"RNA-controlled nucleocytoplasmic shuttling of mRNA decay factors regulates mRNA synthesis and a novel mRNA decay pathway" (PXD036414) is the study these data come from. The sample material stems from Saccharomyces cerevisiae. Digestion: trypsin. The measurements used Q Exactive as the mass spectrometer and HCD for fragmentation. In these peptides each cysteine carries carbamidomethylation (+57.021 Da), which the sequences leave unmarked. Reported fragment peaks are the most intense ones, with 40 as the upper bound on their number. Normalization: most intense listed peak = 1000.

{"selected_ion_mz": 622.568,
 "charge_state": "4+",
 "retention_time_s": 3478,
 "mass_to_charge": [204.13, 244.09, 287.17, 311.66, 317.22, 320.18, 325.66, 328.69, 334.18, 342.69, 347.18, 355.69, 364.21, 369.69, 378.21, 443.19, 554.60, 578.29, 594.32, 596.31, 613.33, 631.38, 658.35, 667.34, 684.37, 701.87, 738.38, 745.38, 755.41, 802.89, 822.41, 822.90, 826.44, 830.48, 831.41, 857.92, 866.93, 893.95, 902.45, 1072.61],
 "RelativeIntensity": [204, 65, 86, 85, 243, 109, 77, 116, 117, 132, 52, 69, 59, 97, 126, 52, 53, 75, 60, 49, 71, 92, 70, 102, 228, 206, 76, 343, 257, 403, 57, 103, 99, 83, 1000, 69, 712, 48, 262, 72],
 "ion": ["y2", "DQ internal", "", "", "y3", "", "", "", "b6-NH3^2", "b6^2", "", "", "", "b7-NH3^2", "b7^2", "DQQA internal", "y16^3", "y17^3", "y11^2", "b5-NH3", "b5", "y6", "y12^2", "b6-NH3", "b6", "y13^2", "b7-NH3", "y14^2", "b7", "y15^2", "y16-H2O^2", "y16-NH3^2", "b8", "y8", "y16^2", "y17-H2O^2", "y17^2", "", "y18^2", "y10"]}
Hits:
  LKDQQAAAGN(+0.98)SSQDNKQANTVLGK - high
Elemental formula: C101H171N33O40
Bonds covered: 14 of 23
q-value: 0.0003
Species: Saccharomyces cerevisiae
Observed mass: 2486.243 Da